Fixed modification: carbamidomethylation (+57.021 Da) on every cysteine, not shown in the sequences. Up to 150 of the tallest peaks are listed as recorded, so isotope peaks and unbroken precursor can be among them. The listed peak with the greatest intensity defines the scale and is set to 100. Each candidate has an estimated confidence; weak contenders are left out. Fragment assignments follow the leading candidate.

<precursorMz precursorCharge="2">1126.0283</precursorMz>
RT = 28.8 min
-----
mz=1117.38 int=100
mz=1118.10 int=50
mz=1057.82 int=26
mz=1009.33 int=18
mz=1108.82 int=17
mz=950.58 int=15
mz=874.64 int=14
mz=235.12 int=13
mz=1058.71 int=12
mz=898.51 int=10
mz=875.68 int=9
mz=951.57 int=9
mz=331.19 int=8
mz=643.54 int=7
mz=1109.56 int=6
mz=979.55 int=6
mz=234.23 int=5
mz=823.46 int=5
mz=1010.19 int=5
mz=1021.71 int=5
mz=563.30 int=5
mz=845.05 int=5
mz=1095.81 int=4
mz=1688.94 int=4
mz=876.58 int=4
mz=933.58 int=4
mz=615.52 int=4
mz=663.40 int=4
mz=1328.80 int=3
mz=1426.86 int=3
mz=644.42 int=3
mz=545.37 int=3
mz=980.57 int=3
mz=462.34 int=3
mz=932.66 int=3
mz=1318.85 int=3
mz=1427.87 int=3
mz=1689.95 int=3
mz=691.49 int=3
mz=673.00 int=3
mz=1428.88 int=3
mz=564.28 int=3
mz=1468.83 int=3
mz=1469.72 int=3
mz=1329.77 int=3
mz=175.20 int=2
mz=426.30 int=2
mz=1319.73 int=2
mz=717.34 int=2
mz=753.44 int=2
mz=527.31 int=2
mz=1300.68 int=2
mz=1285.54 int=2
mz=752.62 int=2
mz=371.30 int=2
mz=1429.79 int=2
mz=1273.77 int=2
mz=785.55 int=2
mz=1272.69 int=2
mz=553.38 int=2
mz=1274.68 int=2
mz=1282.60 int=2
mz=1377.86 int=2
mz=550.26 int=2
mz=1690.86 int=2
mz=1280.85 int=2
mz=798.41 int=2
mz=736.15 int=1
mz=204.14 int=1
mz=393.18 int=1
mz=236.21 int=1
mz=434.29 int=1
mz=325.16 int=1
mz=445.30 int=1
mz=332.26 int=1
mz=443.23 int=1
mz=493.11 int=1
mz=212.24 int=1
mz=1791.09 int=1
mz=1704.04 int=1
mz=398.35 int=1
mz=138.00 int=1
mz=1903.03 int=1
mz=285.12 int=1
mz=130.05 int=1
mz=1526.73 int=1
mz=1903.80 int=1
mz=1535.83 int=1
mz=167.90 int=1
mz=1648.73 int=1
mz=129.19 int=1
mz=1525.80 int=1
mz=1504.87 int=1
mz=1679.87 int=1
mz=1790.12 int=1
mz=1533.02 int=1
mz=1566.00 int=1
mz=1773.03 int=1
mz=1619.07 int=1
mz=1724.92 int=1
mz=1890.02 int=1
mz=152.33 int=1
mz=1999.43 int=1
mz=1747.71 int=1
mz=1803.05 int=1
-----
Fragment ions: 175.20 is y1 | 235.12 is b2 | 331.19 is b3-H2O | 462.34 is b4 | 545.37 is b5-H2O | 563.30 is b5 | 643.54 is b6-NH3 | 644.42 is b6-NH3 13C | 845.05 is y15^2 | 933.58 is b9 | 979.55 is y8 | 980.57 is y8 13C | 1009.33 is y18^2 | 1057.82 is y19^2 | 1117.38 is p-H2O^2 | 1300.68 is y11-H2O | 1688.94 is y15 | 1689.95 is y15 13C
ID: HPNITPGTDSHDYVNSNLNR
Probability correct: 0.90
Molecular formula: C94H143N31O34
Calculated monoisotopic mass: 2250.0414 Da
Mass error: +0.3 ppm
Bond coverage: 7 of 19
Neutral mass: 2250.042 Da

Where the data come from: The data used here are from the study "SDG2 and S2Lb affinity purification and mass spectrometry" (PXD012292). Source organism: Arabidopsis thaliana. Affinity purification-mass spectrometry was used to identify proteins interacting with the Arabidopsis histone H3K4 methyltransferase SDG2 and the COMPASS-like subunit S2Lb. Immunoprecipitates from myc-SDG2 and S2Lb-GFP expressing seedlings were compared with wild-type seedling controls across biological replicates. Recorded for this sample: material: seedlings; time: 10 days old. Enzymatic digestion was performed using trypsin. MS instrument: Orbitrap Fusion. Fragment masses are of low resolution, good to about 0.5 m/z.